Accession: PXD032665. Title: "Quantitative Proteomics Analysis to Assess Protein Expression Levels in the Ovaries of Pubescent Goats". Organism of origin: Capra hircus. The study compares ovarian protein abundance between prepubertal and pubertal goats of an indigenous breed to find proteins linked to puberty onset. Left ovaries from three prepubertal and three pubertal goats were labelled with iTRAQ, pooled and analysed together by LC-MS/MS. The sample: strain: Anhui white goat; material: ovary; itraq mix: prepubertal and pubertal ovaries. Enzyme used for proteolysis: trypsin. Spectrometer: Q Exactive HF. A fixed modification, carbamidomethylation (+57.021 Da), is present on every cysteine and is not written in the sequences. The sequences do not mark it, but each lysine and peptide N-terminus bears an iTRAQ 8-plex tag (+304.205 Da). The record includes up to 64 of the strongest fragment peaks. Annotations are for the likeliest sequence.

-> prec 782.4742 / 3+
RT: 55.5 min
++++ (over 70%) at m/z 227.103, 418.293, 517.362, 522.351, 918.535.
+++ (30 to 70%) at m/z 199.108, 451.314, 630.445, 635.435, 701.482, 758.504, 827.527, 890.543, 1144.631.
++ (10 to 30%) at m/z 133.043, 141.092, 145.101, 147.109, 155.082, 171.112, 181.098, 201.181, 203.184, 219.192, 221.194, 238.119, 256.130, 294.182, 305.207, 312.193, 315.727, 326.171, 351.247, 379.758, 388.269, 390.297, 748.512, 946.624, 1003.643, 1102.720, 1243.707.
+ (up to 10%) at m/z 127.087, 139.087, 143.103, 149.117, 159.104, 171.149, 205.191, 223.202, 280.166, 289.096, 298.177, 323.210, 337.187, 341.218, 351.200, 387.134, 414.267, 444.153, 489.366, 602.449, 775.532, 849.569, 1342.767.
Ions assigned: [(451.314, "y1+ +K"), (522.351, "y2+ +A"), (635.435, "y3+ +L"), (748.512, "y4+ +L"), (849.569, "y5+ +T"), (946.624, "y6+ +P"), (1003.643, "y7+ +G"), (1102.720, "y8+ +V"), (418.293, "b1+ +I"), (517.362, "b2+ +V"), (630.445, "b3+ +L"), (701.482, "b4+ +A"), (758.504, "b5+ +G"), (918.535, "b6+ +C"), (1144.631, "b8+ +PE"), (1243.707, "b9+ +V"), (1342.767, "b10+ +V"), (390.297, "a1+"), (489.366, "a2+"), (602.449, "a3+"), (890.543, "a6+"), (127.087, "GP-CO internal"), (155.082, "GP internal"), (171.112, "PT-CO internal"), (181.098, "PT-H2O internal"), (199.108, "PT internal"), (227.103, "PE internal"), (238.119, "GPT-H2O internal"), (256.130, "GPT internal"), (289.096, "AGC internal"), (326.171, "PEV internal"), (341.218, "VLAG internal"), (387.134, "CPE internal"), (444.153, "GCPE internal"), (133.043, "imm. C(cam)")]
Candidate sequences: {"IVLAGCPEVVGPTLLAK": "firm, 99%"}
Mods: only the fixed ones; Chemical formula: C93[13C]14H185N25[15N]2O28S; Calculated monoisotopic mass: 2344.4013 Da